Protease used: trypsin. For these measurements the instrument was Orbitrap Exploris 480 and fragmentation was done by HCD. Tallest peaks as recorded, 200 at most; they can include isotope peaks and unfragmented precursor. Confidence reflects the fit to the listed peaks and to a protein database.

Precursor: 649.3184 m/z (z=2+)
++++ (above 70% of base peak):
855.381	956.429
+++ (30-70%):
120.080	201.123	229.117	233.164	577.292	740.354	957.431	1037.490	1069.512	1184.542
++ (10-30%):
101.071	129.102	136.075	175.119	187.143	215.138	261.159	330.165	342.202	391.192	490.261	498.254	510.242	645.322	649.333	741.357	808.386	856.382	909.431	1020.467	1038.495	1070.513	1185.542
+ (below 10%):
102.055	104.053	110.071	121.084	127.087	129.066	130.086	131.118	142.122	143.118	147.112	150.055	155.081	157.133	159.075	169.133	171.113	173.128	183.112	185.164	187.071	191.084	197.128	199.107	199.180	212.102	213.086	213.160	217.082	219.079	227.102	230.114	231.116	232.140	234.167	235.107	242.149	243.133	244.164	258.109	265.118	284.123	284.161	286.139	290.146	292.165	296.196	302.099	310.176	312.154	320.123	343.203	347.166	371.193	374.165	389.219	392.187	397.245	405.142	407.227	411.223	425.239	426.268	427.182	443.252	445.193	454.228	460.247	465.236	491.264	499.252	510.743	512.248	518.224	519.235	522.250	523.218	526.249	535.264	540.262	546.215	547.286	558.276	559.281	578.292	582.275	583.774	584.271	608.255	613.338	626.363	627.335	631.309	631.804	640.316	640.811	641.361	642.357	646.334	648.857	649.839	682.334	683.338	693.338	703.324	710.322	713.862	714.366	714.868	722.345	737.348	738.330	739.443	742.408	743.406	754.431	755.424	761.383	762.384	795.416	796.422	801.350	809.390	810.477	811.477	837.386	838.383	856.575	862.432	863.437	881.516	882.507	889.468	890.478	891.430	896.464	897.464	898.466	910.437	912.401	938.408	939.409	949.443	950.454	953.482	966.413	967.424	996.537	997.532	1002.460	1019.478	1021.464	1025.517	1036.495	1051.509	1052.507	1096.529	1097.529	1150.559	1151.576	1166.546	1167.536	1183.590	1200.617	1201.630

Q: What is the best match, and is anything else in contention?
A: LDLTDYSVTDR - almost certain

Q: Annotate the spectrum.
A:
175.119 y(1)
290.146 y(2)
391.192 y(3)
490.261 y(4)
577.292 y(5)
740.354 y(6)
855.381 y(7)
956.429 y(8)
1069.512 y(9)
535.264 y(9)^2
1184.542 y(10)
229.117 b(2)
342.202 b(3)
443.252 b(4)
558.276 b(5)
374.165 y(3)-NH3
722.345 y(6)-H2O
1051.509 y(9)-H2O
583.774 y(10)-H2O^2
425.239 b(4)-H2O
540.262 b(5)-H2O
703.324 b(6)-H2O
201.123 a(2)
640.316 precursor-H2O^2
187.143 int LT-CO
197.128 int LT-H2O
215.138 int LT
217.082 int TD
312.154 int DLT-H2O
330.165 int DLT
445.193 int DLTD
136.075 immonium Y
343.203 b(3) isotope
491.264 y(4) isotope
559.281 b(5) isotope
578.292 y(5) isotope
584.271 y(10)-H2O^2 isotope
741.357 y(6) isotope
856.382 y(7) isotope
957.431 y(8) isotope
1052.507 y(9)-H2O isotope
1070.513 y(9) isotope
1185.542 y(10) isotope